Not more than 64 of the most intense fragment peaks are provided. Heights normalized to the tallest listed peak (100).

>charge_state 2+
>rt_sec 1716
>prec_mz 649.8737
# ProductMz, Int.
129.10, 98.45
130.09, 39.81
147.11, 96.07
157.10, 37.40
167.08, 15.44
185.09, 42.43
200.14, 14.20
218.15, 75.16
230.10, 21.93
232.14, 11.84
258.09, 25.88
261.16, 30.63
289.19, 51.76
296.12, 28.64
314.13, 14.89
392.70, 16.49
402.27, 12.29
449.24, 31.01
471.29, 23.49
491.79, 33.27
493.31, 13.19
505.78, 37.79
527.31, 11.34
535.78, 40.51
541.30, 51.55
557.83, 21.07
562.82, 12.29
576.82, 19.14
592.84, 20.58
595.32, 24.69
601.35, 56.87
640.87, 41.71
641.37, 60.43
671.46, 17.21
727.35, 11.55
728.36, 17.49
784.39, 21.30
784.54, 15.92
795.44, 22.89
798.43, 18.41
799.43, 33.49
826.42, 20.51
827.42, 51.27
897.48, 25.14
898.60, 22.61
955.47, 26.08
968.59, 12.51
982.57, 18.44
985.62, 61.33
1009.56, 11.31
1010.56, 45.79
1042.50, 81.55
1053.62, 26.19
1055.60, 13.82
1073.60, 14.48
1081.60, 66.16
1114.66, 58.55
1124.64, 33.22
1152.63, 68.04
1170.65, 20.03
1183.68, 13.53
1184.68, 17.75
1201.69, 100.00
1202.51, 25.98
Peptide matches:
#1 PSESNLRLLAAK (confidence 0.99)
Mods: none
Molecular formula: C56H99N17O18
Calculated mass: 1297.7354 Da
Precursor error: -2.0 ppm
Share of listed intensity explained: 68%
Backbone bonds with an ion: 10 of 11
Residues the ladder does not order: S4-N5
Peak labels:
147.11	y1
218.15	y2
289.19	y3
402.27	y4
671.46	y6
784.54	y7
985.62	y9
493.31	y9++
1114.66	y10
557.83	y10++
1201.69	y11
601.35	y11++
185.09	b2
314.13	b3
784.39	b7
392.70	b7++
897.48	b8
449.24	b8++
1010.56	b9
505.78	b9++
1081.60	b10
541.30	b10++
1152.63	b11
576.82	b11++
129.10	y1-H2O
130.09	y1-NH3
200.14	y2-H2O
968.59	y9-NH3
1183.68	y11-H2O
167.08	b2-H2O
296.12	b3-H2O
157.10	a2
982.57	a9
1124.64	a11
640.87	precursor-H2O++
641.37	precursor-H2O++ isotope
1184.68	y11-H2O isotope

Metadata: Sample details: run type: standard. MS/MS fragmentation: HCD. No biological sample was used; the peptides were synthesised.